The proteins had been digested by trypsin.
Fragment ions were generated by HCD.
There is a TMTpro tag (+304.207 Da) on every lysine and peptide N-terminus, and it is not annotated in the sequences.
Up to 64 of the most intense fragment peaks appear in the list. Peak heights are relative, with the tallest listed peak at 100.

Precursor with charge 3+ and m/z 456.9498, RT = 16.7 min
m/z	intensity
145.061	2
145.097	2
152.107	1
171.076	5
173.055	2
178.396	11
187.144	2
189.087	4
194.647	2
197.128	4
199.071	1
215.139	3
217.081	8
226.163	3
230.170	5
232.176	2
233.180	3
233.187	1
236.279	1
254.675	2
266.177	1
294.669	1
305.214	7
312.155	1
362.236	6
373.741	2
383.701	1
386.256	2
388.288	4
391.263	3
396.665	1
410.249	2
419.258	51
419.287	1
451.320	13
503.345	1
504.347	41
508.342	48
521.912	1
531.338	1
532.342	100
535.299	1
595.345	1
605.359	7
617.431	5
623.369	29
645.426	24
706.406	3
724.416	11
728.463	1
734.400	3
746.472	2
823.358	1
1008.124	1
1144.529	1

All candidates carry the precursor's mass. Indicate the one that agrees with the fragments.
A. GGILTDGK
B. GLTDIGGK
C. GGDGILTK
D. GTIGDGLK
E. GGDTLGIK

Option A. Count of matched b and y ions: 11 for A, 5 for B, 4 for C, 3 for D and 4 for E.

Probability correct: 99%
Matched peaks:
- 145.06: internal DG-CO
- 173.06: internal DG
- 187.14: internal LT-CO
- 189.09: internal TD-CO
- 197.13: internal LT-H2O
- 199.07: internal TD-H2O
- 215.14: internal LT
- 217.08: internal TD
- 226.16: y_1++
- 254.68: y_2++
- 305.21: whole tag
- 362.24: b_1
- 391.26: a_2
- 410.25: y_5-H2O++
- 419.26: b_2
- 451.32: y_1
- 504.35: a_3
- 508.34: y_2
- 532.34: b_3
- 605.36: y_3-H2O
- 617.43: a_4
- 623.37: y_3
- 645.43: b_4
- 706.41: y_4-H2O
- 724.42: y_4
- 728.46: b_5-H2O
- 746.47: b_5